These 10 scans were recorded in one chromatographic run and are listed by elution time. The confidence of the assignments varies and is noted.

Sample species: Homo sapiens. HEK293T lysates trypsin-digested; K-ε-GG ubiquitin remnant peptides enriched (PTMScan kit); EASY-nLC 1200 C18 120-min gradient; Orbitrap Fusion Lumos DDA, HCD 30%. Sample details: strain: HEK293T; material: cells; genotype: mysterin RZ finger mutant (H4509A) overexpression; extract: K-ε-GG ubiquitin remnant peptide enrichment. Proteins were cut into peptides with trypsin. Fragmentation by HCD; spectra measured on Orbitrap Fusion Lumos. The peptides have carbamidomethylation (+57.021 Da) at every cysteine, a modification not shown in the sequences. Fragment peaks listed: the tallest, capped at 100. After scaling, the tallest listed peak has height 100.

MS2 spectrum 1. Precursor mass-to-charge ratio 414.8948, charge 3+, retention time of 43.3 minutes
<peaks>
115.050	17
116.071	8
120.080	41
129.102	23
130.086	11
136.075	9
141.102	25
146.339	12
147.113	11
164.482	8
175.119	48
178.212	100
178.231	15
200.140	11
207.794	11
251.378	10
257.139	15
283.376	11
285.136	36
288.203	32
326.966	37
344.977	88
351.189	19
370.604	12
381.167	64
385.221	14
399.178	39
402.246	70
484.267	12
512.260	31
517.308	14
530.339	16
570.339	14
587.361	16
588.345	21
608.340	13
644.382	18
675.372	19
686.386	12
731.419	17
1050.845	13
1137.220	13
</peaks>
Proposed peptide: HFNISK[+114.0429]NLR
Confidence: high, 99%
Elemental formula: C54H87N19O15 | Matched intensity: 43% | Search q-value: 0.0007
Annotation:
175.119: y1
288.203: y2
402.246: y3
644.382: y4
731.419: y5
285.136: b2
399.178: b3
512.260: b4
385.221: y3-NH3
381.167: b3-H2O
257.139: a2
484.267: a4
120.080: imm. F

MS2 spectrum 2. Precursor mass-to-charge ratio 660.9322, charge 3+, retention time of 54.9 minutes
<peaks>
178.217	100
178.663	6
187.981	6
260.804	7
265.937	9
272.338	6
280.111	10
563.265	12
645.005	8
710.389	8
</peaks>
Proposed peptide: CFDK[+114.0429]FCANTCVECR
Confidence: low, 60%
Annotation:
563.265: y4
280.111: a2

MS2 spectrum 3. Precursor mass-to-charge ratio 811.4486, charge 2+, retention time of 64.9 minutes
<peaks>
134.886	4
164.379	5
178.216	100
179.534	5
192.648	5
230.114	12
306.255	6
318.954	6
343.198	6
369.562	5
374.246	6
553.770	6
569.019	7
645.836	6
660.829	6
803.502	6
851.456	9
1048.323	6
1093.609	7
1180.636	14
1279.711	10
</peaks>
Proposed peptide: TQLVSK[+114.0429]SLAYIER
Confidence: fairly high, 90%
Elemental formula: C71H120N20O23 | Matched intensity: 25% | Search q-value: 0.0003
Annotation:
851.456: y7
1093.609: y8
1180.636: y9
1279.711: y10
230.114: b2
343.198: b3

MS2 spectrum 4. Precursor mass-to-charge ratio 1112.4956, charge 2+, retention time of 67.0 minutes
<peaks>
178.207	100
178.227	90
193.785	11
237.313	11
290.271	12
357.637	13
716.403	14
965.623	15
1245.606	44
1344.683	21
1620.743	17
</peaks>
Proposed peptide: VDENFDCVEADDVEGK[+114.0429]IR
Confidence: low, 60%
Annotation:
716.403: y5
1245.606: y10
1344.683: y11

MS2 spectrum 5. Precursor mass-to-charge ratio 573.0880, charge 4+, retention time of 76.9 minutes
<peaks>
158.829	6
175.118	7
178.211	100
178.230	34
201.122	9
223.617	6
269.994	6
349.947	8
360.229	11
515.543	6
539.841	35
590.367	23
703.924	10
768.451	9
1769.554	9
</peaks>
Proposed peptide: LSK[+114.0429]PTLENLTPVVLRPEIR
Confidence: fairly high, 90%
Elemental formula: C102H177N29O30 | Matched intensity: 37% | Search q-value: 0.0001
Annotation:
175.118: y1
539.841: y9^2
360.229: y9^3
590.367: y10^2
703.924: y12^2
768.451: y13^2
201.122: b2

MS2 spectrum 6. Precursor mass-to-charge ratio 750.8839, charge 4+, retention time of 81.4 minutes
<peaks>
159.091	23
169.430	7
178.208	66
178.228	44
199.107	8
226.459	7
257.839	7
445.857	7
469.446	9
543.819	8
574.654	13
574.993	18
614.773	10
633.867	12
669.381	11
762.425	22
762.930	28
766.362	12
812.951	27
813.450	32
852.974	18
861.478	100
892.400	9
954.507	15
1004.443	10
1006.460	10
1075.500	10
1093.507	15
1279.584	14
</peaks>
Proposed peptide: YK[+114.0429]SLCPETWPTWAGRPQDGVAVLVR
Confidence: fairly high, 90%
Elemental formula: C135H206N38O38S | Matched intensity: 66% | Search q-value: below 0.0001
Annotation:
633.867: y12^2
669.381: y13^2
762.425: y14^2
812.951: y15^2
861.478: y16^2
574.654: y16^3
954.507: y17^2
766.362: b5
1093.507: b8
1279.584: b9
852.974: y16-NH3^2
1075.500: b8-H2O
199.107: internal PT
159.091: imm. W
574.993: y16^3 13C
762.930: y14^2 13C
813.450: y15^2 13C

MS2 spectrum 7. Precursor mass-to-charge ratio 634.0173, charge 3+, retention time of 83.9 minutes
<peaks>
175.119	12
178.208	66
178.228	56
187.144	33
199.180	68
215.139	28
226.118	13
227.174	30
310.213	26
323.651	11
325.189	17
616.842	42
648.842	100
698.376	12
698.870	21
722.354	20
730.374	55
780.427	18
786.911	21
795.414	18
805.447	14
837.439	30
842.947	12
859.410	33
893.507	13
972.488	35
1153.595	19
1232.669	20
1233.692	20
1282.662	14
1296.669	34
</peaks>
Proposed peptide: ILTIYPQVLHSLM[+15.9949]EAR
Confidence: high, 99%
Elemental formula: C86H142N22O24S | Matched intensity: 71% | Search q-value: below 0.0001
Annotation:
175.119: y1
722.354: y6
859.410: y7
972.488: y8
1296.669: y11
648.842: y11^2
730.374: y12^2
786.911: y13^2
837.439: y14^2
227.174: b2
795.414: y7-CH4SO
1232.669: y11-CH4SO
616.842: y11-CH4SO^2
698.376: y12-CH4SO^2
310.213: b3-H2O
199.180: a2
187.144: internal LT-CO
215.139: internal LT
226.118: internal PQ
325.189: internal PQV

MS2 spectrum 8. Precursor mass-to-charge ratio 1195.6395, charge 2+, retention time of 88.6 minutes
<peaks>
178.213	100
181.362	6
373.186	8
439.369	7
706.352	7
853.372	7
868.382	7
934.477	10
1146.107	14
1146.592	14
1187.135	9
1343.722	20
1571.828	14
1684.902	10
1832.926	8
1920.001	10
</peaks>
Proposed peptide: VPQFSFLDIFPK[+114.0429]VTCRPPK
Confidence: fairly high, 85%
Elemental formula: C112H172N28O28S | Matched intensity: 37% | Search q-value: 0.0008
Annotation:
1343.722: y10
1571.828: y12
1684.902: y13
1146.107: y18^2
706.352: b6
934.477: b8
1187.135: precursor-NH3^2
373.186: internal PQF

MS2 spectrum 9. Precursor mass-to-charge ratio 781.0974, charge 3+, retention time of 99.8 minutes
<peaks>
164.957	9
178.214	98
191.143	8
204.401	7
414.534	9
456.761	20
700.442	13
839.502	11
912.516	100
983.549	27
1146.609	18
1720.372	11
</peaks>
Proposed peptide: QK[+114.0429]LLLELDQYAPDVAELIR
Confidence: fairly high, 90%
Elemental formula: C105H173N27O33 | Matched intensity: 57% | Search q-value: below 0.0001
Annotation:
700.442: y6
912.516: y8
456.761: y8^2
983.549: y9
1146.609: y10
839.502: b6

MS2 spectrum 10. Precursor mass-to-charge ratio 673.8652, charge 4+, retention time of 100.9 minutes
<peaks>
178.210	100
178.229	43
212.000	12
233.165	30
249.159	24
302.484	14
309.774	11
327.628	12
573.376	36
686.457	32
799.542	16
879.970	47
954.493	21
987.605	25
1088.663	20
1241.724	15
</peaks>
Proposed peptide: YLEEERPFAIEQVTGMLLAK[+114.0429]LK
Confidence: low, 60%
Annotation:
573.376: y4
686.457: y5
799.542: y6
987.605: y8
1088.663: y9
249.159: a2